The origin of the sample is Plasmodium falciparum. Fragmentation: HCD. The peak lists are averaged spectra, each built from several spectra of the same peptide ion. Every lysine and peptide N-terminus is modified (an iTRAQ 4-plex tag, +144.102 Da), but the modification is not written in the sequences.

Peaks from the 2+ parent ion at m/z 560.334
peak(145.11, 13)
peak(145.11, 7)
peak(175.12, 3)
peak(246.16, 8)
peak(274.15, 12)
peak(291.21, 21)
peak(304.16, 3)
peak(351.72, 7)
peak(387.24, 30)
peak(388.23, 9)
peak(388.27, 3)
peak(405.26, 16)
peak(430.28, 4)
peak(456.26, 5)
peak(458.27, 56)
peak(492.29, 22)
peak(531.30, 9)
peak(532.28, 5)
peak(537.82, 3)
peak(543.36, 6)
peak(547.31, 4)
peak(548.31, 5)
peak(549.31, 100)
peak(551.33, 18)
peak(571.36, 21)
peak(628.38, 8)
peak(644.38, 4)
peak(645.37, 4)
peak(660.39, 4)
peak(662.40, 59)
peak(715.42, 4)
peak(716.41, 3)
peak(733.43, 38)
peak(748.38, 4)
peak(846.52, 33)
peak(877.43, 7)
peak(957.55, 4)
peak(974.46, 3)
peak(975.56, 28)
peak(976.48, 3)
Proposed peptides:
1. ELALGSNK, probability 0.99
Modifications: only the fixed ones | Backbone bonds with an ion: 7 of 7 | Order not shown by the fragments: none
Assignments: 145.11 -> tag ion, 246.16 -> a1, 274.15 -> b1, 291.21 -> y1, 387.24 -> b2, 388.23 -> y2-17, 405.26 -> y2, 430.28 -> a3, 458.27 -> b3, 492.29 -> y3, 531.30 -> y4-18, 532.28 -> y4-17, 543.36 -> a4, 549.31 -> y4, 551.33 -> precursor-18(2+), 571.36 -> b4, 628.38 -> b5, 644.38 -> y5-18, 645.37 -> y5-17, 662.40 -> y5, 715.42 -> b6, 716.41 -> y6-17, 733.43 -> y6, 846.52 -> y7